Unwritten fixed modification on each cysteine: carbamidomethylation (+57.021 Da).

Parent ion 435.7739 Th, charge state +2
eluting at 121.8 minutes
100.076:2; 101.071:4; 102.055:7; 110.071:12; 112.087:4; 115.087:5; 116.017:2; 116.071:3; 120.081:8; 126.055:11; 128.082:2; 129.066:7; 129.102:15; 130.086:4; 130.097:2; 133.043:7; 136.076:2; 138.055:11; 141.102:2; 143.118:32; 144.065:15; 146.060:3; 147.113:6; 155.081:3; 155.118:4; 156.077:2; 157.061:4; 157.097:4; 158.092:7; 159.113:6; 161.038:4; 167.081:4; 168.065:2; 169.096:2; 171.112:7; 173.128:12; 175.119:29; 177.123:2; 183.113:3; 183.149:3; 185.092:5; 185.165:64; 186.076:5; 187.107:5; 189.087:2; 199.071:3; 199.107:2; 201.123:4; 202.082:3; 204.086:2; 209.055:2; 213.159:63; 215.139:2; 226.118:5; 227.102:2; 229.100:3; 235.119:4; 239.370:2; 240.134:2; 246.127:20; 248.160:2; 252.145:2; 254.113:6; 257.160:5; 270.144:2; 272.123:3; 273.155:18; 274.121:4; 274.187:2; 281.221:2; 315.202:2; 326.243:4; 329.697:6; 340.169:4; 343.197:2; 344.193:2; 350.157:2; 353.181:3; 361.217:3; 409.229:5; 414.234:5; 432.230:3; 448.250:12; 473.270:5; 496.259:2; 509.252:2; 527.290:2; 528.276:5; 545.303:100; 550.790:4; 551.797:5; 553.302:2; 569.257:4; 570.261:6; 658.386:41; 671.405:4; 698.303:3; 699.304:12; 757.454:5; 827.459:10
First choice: IVIPSSVR
Reliability: 99%
Modifications: none | Theoretical neutral mass: 869.5335 Da | Mass error: -0.2 ppm | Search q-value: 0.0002 | Protein: non-specific serine/threonine protein kinase (bma-unc-22, A0A0K0JSP5) | Residues: 3518-3525 | Taxon: Brugia malayi
Assigned peaks: 175.119: y_1, 274.187: y_2, 361.217: y_3, 448.250: y_4, 545.303: y_5, 273.155: y_5^2, 658.386: y_6, 329.697: y_6^2, 757.454: y_7, 213.159: b_2, 326.243: b_3, 158.092: y_1-17, 257.160: y_2-17, 344.193: y_3-17, 527.290: y_5-18, 528.276: y_5-17, 185.165: a_2, 157.097: int PS-28, 159.113: int SV-28, 167.081: int PS-18, 169.096: int SV-18, 185.092: int PS, 187.107: int SV, 254.113: int PSS-18, 272.123: int PSS, 112.087: imm R-17

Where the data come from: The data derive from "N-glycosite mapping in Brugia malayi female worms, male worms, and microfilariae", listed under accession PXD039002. The sample analysed here came from Brugia malayi. Sample conditions: material: whole worms; time: adult male; treatment: PNGase F deglycosylation in 18O water; extract: total tryptic peptides (no enrichment). Protease used: trypsin. Acquired on Q Exactive.